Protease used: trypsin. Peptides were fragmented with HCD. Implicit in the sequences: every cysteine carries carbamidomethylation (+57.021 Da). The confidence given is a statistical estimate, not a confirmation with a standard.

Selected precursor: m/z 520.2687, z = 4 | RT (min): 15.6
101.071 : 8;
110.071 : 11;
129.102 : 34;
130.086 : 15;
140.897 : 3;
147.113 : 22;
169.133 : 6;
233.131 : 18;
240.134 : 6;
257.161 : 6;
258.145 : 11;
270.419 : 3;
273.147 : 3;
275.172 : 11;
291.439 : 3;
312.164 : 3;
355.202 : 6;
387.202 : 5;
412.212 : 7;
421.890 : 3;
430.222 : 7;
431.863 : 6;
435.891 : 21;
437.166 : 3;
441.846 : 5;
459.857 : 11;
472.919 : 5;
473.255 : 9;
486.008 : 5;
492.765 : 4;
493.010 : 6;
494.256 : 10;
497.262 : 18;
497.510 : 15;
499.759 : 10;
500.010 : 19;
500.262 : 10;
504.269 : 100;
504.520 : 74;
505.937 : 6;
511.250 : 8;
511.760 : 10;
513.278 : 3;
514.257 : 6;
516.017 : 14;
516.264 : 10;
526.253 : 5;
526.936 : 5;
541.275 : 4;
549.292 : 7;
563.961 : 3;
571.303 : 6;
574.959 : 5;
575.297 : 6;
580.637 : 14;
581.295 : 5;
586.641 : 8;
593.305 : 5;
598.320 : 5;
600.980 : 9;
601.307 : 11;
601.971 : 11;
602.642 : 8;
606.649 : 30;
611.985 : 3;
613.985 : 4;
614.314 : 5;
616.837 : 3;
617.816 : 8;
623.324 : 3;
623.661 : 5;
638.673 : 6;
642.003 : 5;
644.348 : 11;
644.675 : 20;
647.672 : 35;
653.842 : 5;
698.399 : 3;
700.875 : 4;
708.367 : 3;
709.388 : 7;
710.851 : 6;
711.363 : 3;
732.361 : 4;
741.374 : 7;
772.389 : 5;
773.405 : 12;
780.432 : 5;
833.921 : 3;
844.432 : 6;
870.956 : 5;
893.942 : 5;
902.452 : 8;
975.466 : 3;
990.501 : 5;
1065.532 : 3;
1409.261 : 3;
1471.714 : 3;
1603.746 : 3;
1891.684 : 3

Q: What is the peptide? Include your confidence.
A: M(ox)LQRIDAHNTRQPPEQK
Estimated confidence: 0.99

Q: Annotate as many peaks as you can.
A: 504.269 -> prec-CH4SO^4 | 504.520 -> prec-CH4SO^4 iso1 | 129.102 -> y1-H2O | 606.649 -> y15^3 | 147.113 -> y1 | 435.891 -> y11^3 | 233.131 -> a2 | 130.086 -> y1-NH3 | 516.017 -> prec-NH3^4 | 773.405 -> b6 | 110.071 -> H immonium | 644.348 -> y16^3 | 601.971 -> b15^3 | 258.145 -> y2-NH3 | 275.172 -> y2 | 516.264 -> prec-NH3^4 iso1 | 494.256 -> b12^3 | 617.816 -> y10^2 | 902.452 -> b15^2 | 101.071 -> Q immonium | 412.212 -> y10^3 | 549.292 -> y9^2 | 710.851 -> y12^2 | 844.432 -> b7 | 257.161 -> y2-H2O | 387.202 -> b6^2 | 581.295 -> y5-NH3 | 598.320 -> y5 | 780.432 -> b7-CH4SO | 893.942 -> b15-NH3^2 | 732.361 -> b12-NH3^2 | 563.961 -> y14^3 | 708.367 -> y6-H2O | 273.147 -> b4^2 | 513.278 -> internal QRID

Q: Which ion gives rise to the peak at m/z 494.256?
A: That's b12^3 at m/z 494.256, in other words the first 12 residues (MLQRIDAHNTRQ), charge 3+.

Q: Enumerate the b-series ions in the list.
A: b4, b6, b7, b12 and b15.

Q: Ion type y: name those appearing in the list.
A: y1, y2, y5, y9, y10, y11, y12, y14, y15 and y16.